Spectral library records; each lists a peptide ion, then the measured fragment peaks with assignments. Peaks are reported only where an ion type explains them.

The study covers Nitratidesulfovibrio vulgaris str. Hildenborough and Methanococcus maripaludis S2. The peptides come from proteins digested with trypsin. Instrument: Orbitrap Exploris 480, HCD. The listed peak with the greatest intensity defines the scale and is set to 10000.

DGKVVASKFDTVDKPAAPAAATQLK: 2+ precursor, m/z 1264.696
(301.152;914) "b(3)"
(400.221;2353) "b(4)"
(489.305;2022) "y(4)"
(499.289;2446) "b(5)"
(560.343;1517) "y(5)"
(570.326;2220) "b(6)"
(631.379;1374) "y(6)"
(657.359;1306) "b(7)"
(785.454;2618) "b(8)"
(799.470;6864) "y(8)"
(870.507;1742) "y(9)"
(932.525;1612) "b(9)"
(1015.555;1245) "y(20)++"
(1038.599;8237) "y(11)"
(1047.550;3366) "b(10)"
(1065.097;1078) "y(21)++"
(1135.105;1853) "b(23)++"
(1148.606;916) "b(11)"
(1166.693;5935) "y(12)"
(1191.642;2754) "b(24)++"
(1192.143;4778) "b(24)++ 13C"
(1207.182;2577) "y(24)++"
(1207.684;4928) "y(24)++ 13C"
(1247.670;2871) "b(12)"
(1255.693;4308) "prec-H2O++"
(1256.188;10000) "prec-NH3++"
(1281.721;2163) "y(13)"
(1362.697;4455) "b(13)"
(1481.841;1892) "y(15)"
(1490.791;3228) "b(14)"
(1596.870;940) "y(16)"
(1729.931;1559) "b(17)"
(1743.949;1344) "y(17)"
Est. probability: 0.99

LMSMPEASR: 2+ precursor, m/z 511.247
(102.055;2937) "immonium E"
(217.138;4321) "a(2)"
(245.133;1530) "b(2)"
(298.141;984) "PEA internal"
(314.153;1006) "b(3)-H2O"
(332.164;1337) "b(3)"
(559.285;6719) "y(5)"
(690.326;1167) "y(6)"
(777.360;10000) "y(7)"
(908.397;1527) "y(8)"
Est. probability: 0.99

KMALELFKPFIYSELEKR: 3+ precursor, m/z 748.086
(120.081;1866) "immonium F"
(136.076;1369) "immonium Y"
(175.120;2427) "y(1)"
(217.135;1421) "PF-CO internal"
(245.130;2310) "PF internal"
(276.172;2264) "FK internal"
(303.216;3219) "y(2)"
(314.174;1278) "ALE internal"
(358.215;1443) "PFI internal"
(427.258;1570) "ALEL internal"
(545.344;1609) "y(4)"
(573.310;1488) "b(5)"
(641.349;5654) "y(10)++"
(674.387;1652) "y(5)"
(686.396;2096) "b(6)"
(705.393;2287) "y(11)++"
(742.412;2303) "prec-NH3+++"
(761.419;5128) "y(6)"
(833.465;3624) "b(7)"
(899.994;2337) "y(14)++"
(924.483;9959) "y(7)"
(956.538;2023) "y(15)++"
(961.556;2463) "b(8)"
(992.055;6386) "y(16)++"
(1037.567;4026) "y(8)"
(1057.582;4736) "y(17)++"
(1184.643;1722) "y(9)"
(1281.688;10000) "y(10)"
Est. probability: 0.99

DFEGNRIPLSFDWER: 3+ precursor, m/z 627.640
(120.081;4567) "immonium F"
(235.108;10000) "a(2)"
(263.104;3111) "b(2)"
(490.243;1840) "y(3)"
(605.262;1326) "y(4)"
(719.312;1874) "b(6)"
(745.383;6453) "y(12)++"
(800.900;1932) "y(13)-H2O++"
(809.904;9792) "y(13)++"
(832.406;1399) "b(7)"
(1049.510;2851) "y(8)"
Est. probability: 0.99

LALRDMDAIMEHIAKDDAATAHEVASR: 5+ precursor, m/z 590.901
(104.053;1433) "immonium M"
(110.072;4609) "immonium H"
(157.134;3911) "a(2)"
(185.129;2252) "b(2)"
(333.188;1706) "y(3)"
(349.684;3844) "y(6)++"
(408.210;1370) "b(7)++"
(432.258;3077) "y(4)"
(435.726;1738) "y(8)++"
(471.246;1317) "y(9)++"
(506.765;2435) "y(10)++"
(561.300;4287) "y(5)"
(564.624;3802) "y(16)+++"
(607.638;2934) "y(17)+++"
(621.806;1541) "b(11)-NH3++"
(651.318;10000) "y(18)+++"
(685.836;1882) "y(13)++"
(689.009;2535) "y(19)+++"
(698.360;3670) "y(6)"
(698.843;1812) "b(12)++"
(712.699;1717) "y(20)+++"
(721.358;5215) "y(14)++"
(769.398;1816) "y(7)"
(777.902;2986) "y(15)++"
(815.409;3961) "b(7)"
(846.431;1323) "y(16)++"
(870.445;1492) "y(8)"
(886.450;6522) "b(8)"
(999.529;1501) "b(9)"
Est. probability: 0.99